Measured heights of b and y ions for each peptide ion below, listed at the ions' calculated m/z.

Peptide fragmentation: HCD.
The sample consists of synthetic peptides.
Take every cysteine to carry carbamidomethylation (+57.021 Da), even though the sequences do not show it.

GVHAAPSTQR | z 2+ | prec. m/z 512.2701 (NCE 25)
175.119   20 = y1; 294.156   310 = b3; 365.193   230 = b4
425.214   10 = b9 2+; 434.225   999 = y8 2+; 436.230   300 = b5
483.759   20 = y9 2+; 491.257   10 = y4; 588.310   490 = y5
659.347   380 = y6; 730.384   460 = y7; 867.443   30 = y8

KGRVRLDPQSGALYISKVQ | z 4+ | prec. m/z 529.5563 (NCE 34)
147.076   60 = y1; 246.145   120 = y2; 287.682   50 = y5 2+
369.213   30 = y6 2+; 374.240   90 = y3; 379.888   10 = b10 3+
398.895   20 = b11 3+; 413.256   310 = b7 2+; 461.272   539 = y4
525.812   40 = b9 2+; 533.301   20 = y10 2+; 569.328   20 = b10 2+
574.356   350 = y5; 597.839   320 = b11 2+; 633.357   999 = b12 2+
689.899   799 = b13 2+; 737.419   150 = y6; 771.431   260 = b14 2+
825.505   150 = b7; 850.503   10 = y7

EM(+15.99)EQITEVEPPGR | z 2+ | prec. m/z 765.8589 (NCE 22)
277.085   60 = b2; 329.193   50 = y3; 406.128   30 = b3
426.246   999 = y4; 534.186   60 = b4; 555.289   320 = y5
627.820   20 = y11 2+; 647.271   130 = b5; 654.357   150 = y6
701.338   10 = y12 2+; 748.318   50 = b6; 783.400   140 = y7
877.361   50 = b7; 884.447   460 = y8; 976.429   100 = b8
997.531   140 = y9; 1105.472   190 = b9; 1125.590   50 = y10
1254.632   80 = y11

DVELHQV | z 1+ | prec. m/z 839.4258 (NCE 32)
215.103   250 = b2; 246.145   180 = y2; 344.145   679 = b3
383.204   999 = y3; 457.229   150 = b4; 496.288   170 = y4
594.288   729 = b5; 625.330   100 = y5; 722.347   549 = b6

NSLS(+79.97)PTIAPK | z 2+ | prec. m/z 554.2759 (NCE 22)
147.113   300 = y1; 202.082   549 = b2; 244.166   739 = y2
315.166   270 = b3; 315.203   999 = y3; 453.738   450 = y8 2+
497.254   529 = y9 2+; 626.387   769 = y6; 793.386   979 = y7
864.386   120 = b8; 906.470   729 = y8; 993.502   150 = y9

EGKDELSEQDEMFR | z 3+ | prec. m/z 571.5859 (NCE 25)
175.119   190 = y1; 322.187   220 = y2; 413.182   140 = y6 2+
453.228   360 = y3; 477.703   30 = y7 2+; 521.219   90 = y8 2+
559.236   70 = b5; 582.270   440 = y4; 672.320   160 = b6
697.297   999 = y5; 759.352   110 = b7; 792.354   30 = y13 2+
825.356   569 = y6; 888.395   120 = b8; 954.399   140 = y7
1041.431   80 = y8